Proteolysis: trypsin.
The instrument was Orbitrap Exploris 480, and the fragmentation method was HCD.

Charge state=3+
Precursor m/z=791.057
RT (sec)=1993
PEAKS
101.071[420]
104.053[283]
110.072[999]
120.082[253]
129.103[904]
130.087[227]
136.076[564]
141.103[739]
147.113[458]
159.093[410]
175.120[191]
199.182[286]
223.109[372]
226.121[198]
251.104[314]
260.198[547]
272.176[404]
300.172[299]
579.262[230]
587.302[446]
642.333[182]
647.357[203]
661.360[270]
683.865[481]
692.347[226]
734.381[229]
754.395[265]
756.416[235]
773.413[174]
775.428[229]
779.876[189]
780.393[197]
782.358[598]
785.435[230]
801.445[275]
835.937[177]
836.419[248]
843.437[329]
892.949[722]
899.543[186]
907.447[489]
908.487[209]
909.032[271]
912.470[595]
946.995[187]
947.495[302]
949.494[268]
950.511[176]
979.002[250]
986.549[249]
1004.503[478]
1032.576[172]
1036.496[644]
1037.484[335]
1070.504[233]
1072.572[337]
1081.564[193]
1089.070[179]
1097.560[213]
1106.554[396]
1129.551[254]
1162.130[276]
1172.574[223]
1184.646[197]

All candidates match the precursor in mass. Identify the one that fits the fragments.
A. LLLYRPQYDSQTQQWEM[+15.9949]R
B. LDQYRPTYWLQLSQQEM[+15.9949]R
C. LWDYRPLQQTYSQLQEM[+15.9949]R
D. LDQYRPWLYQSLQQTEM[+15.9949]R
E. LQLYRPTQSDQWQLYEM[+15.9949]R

LWDYRPLQQTYSQLQEM[+15.9949]R, choice C. b and y ion matches: 2 for A, 4 for B, 10 for C, 3 for D and 2 for E.

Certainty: confident, 99%
Assignments:
y16++	1036.496
Y immonium	136.076
y7	907.447
y16-CH4SO++	1004.503
Q immonium	101.071
W immonium	159.093
a2	272.176
b8	1072.572
y7-CH4SO	843.437
y15-CH4SO++ 13C	947.495
b2	300.172
M immonium	104.053
y17++	1129.551
y15++	979.002
y8	1070.504
y4	579.262
b5	734.381
y5	692.347
y1	175.120
y15-CH4SO++	946.995
b10-H2O++	642.333